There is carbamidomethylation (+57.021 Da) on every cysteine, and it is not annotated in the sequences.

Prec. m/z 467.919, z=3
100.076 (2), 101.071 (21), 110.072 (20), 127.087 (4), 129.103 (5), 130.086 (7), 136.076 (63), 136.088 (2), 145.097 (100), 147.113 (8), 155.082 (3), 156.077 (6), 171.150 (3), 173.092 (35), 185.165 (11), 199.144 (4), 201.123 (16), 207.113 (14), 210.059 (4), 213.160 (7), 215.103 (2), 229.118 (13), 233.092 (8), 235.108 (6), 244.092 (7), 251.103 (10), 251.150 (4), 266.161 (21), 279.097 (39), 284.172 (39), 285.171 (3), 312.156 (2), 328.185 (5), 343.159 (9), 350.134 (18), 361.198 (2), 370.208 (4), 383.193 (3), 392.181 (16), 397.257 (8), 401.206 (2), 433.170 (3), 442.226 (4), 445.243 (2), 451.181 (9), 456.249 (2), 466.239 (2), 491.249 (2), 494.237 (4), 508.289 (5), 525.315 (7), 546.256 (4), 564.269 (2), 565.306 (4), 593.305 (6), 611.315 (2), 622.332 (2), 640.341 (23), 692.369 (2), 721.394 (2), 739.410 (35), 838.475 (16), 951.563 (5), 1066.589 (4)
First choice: TAYDLVVDQIHK
Assignment confidence: very high
Cleavages seen: 10 of 11; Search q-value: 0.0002; Protein match: Peptidase M16 N-terminal domain-containing protein (ucr-2.2, Q22370); Position in protein: 150-161; Order taken from the database: T1-A2
Peak annotations: 145.097: a2+ | 136.076: imm Y | 284.172: y2+ | 279.097: internal YD | 173.092: b2+ | 739.410: y6+ | 640.341: y5+ | 101.071: imm Q | 266.161: y2-H2O+ | 110.072: imm H | 350.134: internal AYD | 838.475: y7+ | 392.181: internal YDL | 201.123: internal DL-CO | 207.113: internal AY-CO | 229.118: internal DL | 185.165: internal LV-CO | 251.103: internal YD-CO | 343.159: internal VDQ | 451.181: b4+ | 147.113: y1+ | 397.257: y3+ | 130.086: y1-NH3+ | 244.092: internal DQ | 525.315: y4+ | 213.160: internal LV | 235.108: internal AY | 508.289: y4-NH3+ | 951.563: y8+ | 328.185: internal DLV | 129.103: y1-H2O+ | 370.208: y6++ | 251.150: internal IH | 442.226: internal VVDQ | 1066.589: y9+ | 494.237: internal DQIH | 199.144: internal VV | 546.256: b5-H2O+ | 433.170: b4-H2O+ | 171.150: internal VV-CO | 155.082: b2-H2O+ | 564.269: b5+ | 215.103: internal VD | 456.249: internal VDQI | 491.249: internal YDLV | 622.332: y5-H2O+ | 721.394: y6-H2O+

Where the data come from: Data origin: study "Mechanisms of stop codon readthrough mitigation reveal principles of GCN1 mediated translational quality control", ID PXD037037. The study's record names Caenorhabditis elegans and Homo sapiens. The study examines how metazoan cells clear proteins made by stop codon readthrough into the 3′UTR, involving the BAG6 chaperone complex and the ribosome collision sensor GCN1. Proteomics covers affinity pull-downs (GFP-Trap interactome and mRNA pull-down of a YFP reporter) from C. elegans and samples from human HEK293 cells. Peptides were produced with trypsin as the protease. For these measurements the instrument was Q Exactive HF and fragmentation was done by HCD.